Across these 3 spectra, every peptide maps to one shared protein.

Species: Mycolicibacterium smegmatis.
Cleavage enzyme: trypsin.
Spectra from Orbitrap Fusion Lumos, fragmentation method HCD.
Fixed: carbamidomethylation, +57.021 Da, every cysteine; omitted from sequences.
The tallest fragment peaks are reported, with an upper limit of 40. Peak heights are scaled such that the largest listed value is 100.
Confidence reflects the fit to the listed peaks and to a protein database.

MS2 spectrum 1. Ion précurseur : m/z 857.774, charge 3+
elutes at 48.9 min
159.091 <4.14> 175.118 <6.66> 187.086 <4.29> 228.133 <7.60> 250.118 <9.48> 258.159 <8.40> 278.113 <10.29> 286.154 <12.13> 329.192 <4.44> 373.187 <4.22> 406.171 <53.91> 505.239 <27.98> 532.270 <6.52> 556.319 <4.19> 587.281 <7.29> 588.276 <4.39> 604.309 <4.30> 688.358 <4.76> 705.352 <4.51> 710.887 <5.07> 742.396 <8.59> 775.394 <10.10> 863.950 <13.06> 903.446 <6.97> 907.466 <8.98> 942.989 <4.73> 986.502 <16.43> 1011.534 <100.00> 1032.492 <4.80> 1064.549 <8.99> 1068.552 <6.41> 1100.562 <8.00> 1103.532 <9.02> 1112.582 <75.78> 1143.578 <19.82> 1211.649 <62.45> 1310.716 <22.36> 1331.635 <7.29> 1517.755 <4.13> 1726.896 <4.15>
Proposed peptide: VWSAGVSASPLGKDLAEQSGVELDR, firm
Peak identities:
159.091,W immonium
175.118,y1
228.133,internal-AGV
258.159,a2
286.154,b2
373.187,b3
532.270,y4
688.358,y6
775.394,y7
863.950,y16(2+)
903.446,y8
907.466,y17(2+)
942.989,y18(2+)
986.502,y19(2+)
1032.492,y9
1064.549,y21(2+)
1103.532,y10
1112.582,b12
1143.578,y23(2+)
1331.635,y12
1726.896,y16
Likely co-fragmented peptide: NYQVVTPTAWNIGPR (2+, m/z 858.44): b2 278.113, y3 329.192, b3 406.171, b4 505.239, y5 556.319, b5 604.309, b6 705.352, y6 742.396, y9 1011.534, y11 1211.649, y12 1310.716

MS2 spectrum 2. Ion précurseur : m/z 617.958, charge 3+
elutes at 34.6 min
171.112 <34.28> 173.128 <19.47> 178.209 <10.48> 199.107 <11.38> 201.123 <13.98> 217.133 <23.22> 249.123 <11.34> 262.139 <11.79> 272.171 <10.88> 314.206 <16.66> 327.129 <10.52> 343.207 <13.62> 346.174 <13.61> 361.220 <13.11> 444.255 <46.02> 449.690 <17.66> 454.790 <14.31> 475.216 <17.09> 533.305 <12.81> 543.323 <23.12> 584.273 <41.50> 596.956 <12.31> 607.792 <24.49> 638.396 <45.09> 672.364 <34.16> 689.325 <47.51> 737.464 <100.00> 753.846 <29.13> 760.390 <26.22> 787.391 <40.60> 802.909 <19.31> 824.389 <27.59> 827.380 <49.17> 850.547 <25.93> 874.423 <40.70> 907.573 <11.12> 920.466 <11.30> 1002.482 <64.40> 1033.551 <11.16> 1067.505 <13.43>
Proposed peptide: TPFEYFDKGSM(ox)ATVSR, firm
Peak identities:
171.112,a2
199.107,b2
343.207,y3-H2O
346.174,b3
361.220,y3
444.255,y4-H2O
475.216,b4
533.305,y5
584.273,y15(3+)
607.792,y11(2+)
689.325,y12(2+)
753.846,y13(2+)
760.390,y8-CH4SO
824.389,y8
827.380,y14(2+)
1067.505,y10
Likely co-fragmented peptide: AVRTPLVIGASDEVTAPR (3+, m/z 618.01): y2 272.171, y5 543.323, b6 638.396, y6 672.364, b7 737.464, y7 787.391, b8 850.547, y8 874.423, b9 907.573, y10 1002.482

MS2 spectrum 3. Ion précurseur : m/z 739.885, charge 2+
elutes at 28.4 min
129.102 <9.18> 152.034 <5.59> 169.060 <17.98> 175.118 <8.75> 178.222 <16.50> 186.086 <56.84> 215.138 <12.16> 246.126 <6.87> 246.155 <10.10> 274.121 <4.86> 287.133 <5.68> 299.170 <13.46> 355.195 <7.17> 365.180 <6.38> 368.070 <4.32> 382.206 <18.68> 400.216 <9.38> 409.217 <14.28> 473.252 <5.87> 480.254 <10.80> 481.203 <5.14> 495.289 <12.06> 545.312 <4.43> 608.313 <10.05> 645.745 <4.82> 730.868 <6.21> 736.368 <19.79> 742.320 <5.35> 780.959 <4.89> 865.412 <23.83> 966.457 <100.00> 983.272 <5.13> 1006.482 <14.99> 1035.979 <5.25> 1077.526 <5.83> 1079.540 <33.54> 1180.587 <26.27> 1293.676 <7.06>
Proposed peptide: GQLTITEQQAYAR, firm
Peak identities:
169.060,b2-NH3
175.118,y1
186.086,b2
215.138,internal-LT
246.155,y2
299.170,b3
382.206,b4-H2O
400.216,b4
409.217,y3
480.254,y4
495.289,b5-H2O
608.313,y5
730.868,p-H2O(2+)
736.368,y6
865.412,y7
966.457,y8
1079.540,y9
1180.587,y10
1293.676,y11

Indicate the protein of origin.
NADH:ubiquinone reductase (non-electrogenic) (ndh, A0QYD6).

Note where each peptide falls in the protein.
VWSAGVSASPLGKDLAEQSGVELDR (272-296), TPFEYFDKGSMATVSR (357-372), GQLTITEQQAYAR (424-436).

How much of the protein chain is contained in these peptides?
54 out of 457 residues (12%).